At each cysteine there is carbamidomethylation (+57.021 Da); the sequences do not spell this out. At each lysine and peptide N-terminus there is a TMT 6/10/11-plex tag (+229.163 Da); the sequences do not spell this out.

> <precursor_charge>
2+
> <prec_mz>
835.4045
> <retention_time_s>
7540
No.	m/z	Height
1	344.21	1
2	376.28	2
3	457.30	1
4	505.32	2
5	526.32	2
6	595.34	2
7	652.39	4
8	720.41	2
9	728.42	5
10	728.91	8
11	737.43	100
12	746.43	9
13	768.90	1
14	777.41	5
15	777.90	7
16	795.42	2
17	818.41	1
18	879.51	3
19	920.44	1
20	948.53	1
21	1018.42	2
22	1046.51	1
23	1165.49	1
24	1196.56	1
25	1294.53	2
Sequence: NLS[Phospho]S[Phospho]NIFEK, near certain, 99%
PTMs: phosphorylation on S3 and phosphorylation on S4; Calculated mass: 1668.7931 Da; Error: +0.8 ppm; Cleavages seen: 7 of 8; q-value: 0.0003; Protein: DUF726-domain-containing protein (PF3D7_1205900, Q8I5Y6); Observed mass: 1668.794 Da
Ion assignments:
b1 344.21
y1 376.28
b2 457.30
y2 505.32
b3-H3PO4 526.32
y3 652.39
y5 879.51
b6-H3PO4 920.44
y6-H3PO4 948.53
b6 1018.42
y6 1046.51
b7 1165.49
b8-H3PO4 1196.56
b8 1294.53

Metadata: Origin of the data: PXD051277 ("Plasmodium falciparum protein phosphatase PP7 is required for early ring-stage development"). organism=Plasmodium falciparum 3D7. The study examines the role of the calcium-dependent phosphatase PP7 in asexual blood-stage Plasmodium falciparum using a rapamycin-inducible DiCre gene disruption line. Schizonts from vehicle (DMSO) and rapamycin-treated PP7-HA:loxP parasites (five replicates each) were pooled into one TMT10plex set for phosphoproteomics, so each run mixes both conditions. Digestion: trypsin. Measured on Orbitrap Eclipse (CID).